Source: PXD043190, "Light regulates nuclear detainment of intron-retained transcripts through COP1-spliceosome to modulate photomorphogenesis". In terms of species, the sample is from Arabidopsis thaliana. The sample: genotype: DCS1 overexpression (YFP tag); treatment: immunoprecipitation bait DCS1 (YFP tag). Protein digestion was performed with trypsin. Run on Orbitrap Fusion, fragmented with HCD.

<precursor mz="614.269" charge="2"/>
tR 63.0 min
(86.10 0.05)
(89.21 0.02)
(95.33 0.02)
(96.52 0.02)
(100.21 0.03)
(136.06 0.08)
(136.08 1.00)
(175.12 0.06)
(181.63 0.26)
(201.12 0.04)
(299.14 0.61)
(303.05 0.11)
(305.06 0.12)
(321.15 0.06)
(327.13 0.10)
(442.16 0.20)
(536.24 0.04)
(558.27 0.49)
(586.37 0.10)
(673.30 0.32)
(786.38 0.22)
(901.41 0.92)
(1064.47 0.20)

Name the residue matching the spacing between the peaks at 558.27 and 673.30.
The residue matching the gap of 115.03 is aspartate (D), residue mass 115.03.

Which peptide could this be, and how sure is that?
1) YYDIDGYYR | very strong, 99%

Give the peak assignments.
[(86.10, "L/I immonium"), (136.08, "Y immonium"), (175.12, "y1"), (299.14, "a2"), (321.15, "y2-NH3"), (327.13, "b2"), (442.16, "b3"), (558.27, "y4"), (673.30, "y5"), (786.38, "y6"), (901.41, "y7"), (1064.47, "y8")]